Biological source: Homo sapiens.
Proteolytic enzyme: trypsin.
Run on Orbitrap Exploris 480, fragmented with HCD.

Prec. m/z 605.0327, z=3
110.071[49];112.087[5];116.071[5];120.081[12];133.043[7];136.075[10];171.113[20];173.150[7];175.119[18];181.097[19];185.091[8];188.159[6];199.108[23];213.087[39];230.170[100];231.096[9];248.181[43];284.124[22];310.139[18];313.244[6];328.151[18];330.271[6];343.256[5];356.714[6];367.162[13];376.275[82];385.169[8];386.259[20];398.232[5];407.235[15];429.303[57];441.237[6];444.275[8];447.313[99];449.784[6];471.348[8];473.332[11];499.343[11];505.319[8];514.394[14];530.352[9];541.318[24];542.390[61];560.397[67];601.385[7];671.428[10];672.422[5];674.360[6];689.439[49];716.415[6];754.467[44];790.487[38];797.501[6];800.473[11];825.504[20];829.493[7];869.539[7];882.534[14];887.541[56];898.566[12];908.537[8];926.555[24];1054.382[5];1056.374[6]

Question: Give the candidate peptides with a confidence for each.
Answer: AK[TMT6plex]LPDATPTELAK[TMT6plex], confident

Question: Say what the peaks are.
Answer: 376.275 y1; 447.313 y2; 560.397 y3; 689.439 y4; 790.487 y5; 887.541 y6; 444.275 y6(2+); 429.303 b2; 542.390 b3; 754.467 b5; 825.504 b6; 926.555 b7; 671.428 y4-H2O; 908.537 b7-H2O; 514.394 a3; 171.113 int(TP-CO); 181.097 int(TP-H2O); 185.091 int(PD-CO); 199.108 int(TP); 213.087 int(PD); 231.096 int(TE); 284.124 int(PDA); 310.139 int(PTE-H2O); 328.151 int(PTE); 385.169 int(PDAT); 441.237 int(PTEL); 471.348 int(K[TMT6plex]L); 230.170 cleaved tag

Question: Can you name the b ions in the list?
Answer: b2, b3, b5, b6 and b7.

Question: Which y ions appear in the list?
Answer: y1, y2, y3, y4, y5 and y6.